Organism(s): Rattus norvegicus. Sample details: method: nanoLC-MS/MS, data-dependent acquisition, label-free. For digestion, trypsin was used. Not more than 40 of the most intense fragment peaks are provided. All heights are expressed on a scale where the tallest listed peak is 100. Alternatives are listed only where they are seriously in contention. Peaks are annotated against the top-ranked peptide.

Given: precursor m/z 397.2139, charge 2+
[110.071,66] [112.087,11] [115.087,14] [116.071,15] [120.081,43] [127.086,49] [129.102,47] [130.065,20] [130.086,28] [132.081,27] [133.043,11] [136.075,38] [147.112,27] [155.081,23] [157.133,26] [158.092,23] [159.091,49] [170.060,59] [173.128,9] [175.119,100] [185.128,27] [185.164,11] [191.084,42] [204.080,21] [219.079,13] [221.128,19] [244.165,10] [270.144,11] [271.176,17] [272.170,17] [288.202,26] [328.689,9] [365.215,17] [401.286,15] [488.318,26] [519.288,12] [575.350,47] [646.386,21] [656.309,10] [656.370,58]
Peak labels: y1 = 175.119, y2 = 288.202, y3 = 401.286, y4 = 488.318, y5 = 575.350, y6 = 646.386, b2 = 219.079, y1-NH3 = 158.092, y2-NH3 = 271.176, b2-CH4SO = 155.081, a2 = 191.084, prec-CH4SO^2 = 365.215, immonium R-NH3 = 112.087
Sequence: M(ox)ASSLLR, 99%
Formula: C32H60N10O11S | Theoretical neutral mass: 792.4164 Da | Precursor error: -3.9 ppm | Bonds covered: 6 of 6 | Observed mass: 792.413 Da | Order not shown by the fragments: none